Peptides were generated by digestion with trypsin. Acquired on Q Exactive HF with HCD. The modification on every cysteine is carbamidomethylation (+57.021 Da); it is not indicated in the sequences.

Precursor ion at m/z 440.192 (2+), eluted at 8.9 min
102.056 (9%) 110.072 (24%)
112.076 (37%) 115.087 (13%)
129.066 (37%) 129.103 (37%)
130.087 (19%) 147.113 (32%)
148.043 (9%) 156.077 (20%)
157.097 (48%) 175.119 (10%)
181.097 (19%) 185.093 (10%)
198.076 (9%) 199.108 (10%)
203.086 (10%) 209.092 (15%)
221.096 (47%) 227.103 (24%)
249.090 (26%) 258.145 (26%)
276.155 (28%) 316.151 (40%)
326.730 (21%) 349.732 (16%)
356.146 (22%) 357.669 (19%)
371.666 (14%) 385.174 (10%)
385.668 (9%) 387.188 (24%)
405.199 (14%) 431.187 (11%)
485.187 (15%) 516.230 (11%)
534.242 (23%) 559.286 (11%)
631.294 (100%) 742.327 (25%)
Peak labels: y1 +K at 147.113, y2 +E at 276.155, y3 +E at 405.199, y4 +E at 534.242, y5 +P at 631.294, y5^2 at 316.151, b2 +M[+15.9949]T at 249.090, y1-H2O at 129.103, y1-NH3 at 130.087, y2-H2O at 258.145, y3-H2O at 387.188, y4-H2O at 516.230, y6-H2O^2 at 357.669, b2-CH4SO at 185.093, a2 at 221.096, parent-H2O^2 at 431.187, TP-H2O internal at 181.097, TP internal at 199.108, PE-H2O internal at 209.092, PE internal at 227.103, PEE internal at 356.146, PEEE internal at 485.187, immonium E at 102.056
Best hit: M[+15.9949]TPEEEK
Assignment confidence: almost certain, 99%
PTMs: oxidation on M1; Calculated monoisotopic mass: 878.3691 Da; Backbone bonds with an ion: 5 of 6; Neutral mass: 878.369 Da; Order taken from the database: M1-T2